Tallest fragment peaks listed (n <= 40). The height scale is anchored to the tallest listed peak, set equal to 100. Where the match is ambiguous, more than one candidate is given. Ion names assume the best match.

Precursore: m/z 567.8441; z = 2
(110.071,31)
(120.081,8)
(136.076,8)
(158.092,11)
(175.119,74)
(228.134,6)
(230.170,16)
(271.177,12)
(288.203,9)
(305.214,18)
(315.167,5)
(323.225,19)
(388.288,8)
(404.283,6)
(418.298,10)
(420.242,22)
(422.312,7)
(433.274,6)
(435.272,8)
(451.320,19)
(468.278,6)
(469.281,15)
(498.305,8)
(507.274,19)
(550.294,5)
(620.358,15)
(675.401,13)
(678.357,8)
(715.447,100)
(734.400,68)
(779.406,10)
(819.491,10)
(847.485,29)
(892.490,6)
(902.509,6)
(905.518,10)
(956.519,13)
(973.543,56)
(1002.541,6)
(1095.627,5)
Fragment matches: 158.09 is y1-NH3; 175.12 is y1; 228.13 is IN internal; 271.18 is y2-NH3; 288.20 is y2; 305.21 is intact tag; 315.17 is SIN internal; 420.24 is b1; 498.31 is y4-NH3; 507.27 is b2; 620.36 is b3; 715.45 is y6; 734.40 is b4; 819.49 is a5; 847.49 is b5
Best hit: [+304.2071]-DSINLLR, probability 0.99
Modified residues: a TMTpro tag on the N-terminus; Chemical formula: C43[13C]7H88N12[15N]2O15; Monoisotopic mass: 1133.6729 Da; Bond coverage: 6 of 6; From protein: Low-density lipoprotein receptor-related protein 2 (Lrp2, A2ARV4); Order not shown by the fragments: none

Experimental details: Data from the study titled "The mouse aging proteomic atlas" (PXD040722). Source species: Mus musculus. Tissue pulverised in liquid nitrogen; whole-tissue lysate in Laemmli buffer or low-soluble fraction after SDS/water washes; S-Trap trypsin digestion, TMT16plex labelling, high-pH RP fractionation; nano-LC C18 on Orbitrap Fusion Lumos, positive DDA. Conditions of this sample: strain: C57BL/6J; genotype: wild type; mixed in run: ages 6, 15, 24 and 30 months. The peptides come from proteins digested with trypsin. Instrument used: Orbitrap Fusion Lumos.